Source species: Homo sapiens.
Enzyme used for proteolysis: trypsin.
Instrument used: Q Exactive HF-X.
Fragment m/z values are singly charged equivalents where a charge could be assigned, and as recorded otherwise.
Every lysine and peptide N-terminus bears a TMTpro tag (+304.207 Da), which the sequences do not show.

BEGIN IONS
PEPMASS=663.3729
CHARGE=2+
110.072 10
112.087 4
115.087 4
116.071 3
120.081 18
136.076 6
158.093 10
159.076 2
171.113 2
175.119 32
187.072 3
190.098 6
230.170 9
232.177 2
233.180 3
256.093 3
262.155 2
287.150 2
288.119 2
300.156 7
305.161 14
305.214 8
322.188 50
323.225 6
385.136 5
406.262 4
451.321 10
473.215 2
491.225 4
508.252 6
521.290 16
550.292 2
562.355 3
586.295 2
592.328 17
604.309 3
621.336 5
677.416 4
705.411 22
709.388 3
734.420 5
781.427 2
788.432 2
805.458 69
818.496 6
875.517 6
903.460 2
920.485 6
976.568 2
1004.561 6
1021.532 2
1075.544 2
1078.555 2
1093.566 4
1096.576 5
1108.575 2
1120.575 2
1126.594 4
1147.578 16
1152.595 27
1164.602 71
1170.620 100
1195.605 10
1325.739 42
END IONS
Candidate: TDALLGEFR - 99%
Mods: only the fixed ones
Chemical formula: C53[13C]7H97N13[15N]2O18
Precursor mass error: +0.1 ppm
Share of listed intensity explained: 53%
Bond coverage: 8 of 8
Protein's organism: Homo sapiens
Neutral mass: 1324.731 Da
Stretches of unproven order: none
Peak annotations: y1 at 175.119, y2 at 322.188, y4 at 508.252, y5 at 621.336, y6 at 734.420, y7 at 805.458, y8 at 920.485, b1 at 406.262, b2 at 521.290, b3 at 592.328, b4 at 705.411, b5 at 818.496, b6 at 875.517, b7 at 1004.561, y1-NH3 at 158.093, y2-NH3 at 305.161, y4-NH3 at 491.225, y5-NH3 at 604.309, y7-NH3 at 788.432, y8-NH3 at 903.460, a4 at 677.416, a7 at 976.568, precursor at 1325.739, int. DA-CO at 159.076, int. LG at 171.113, int. DA at 187.072, int. DAL at 300.156, immonium R-NH3 at 112.087, immonium F at 120.081, tag ion at 305.214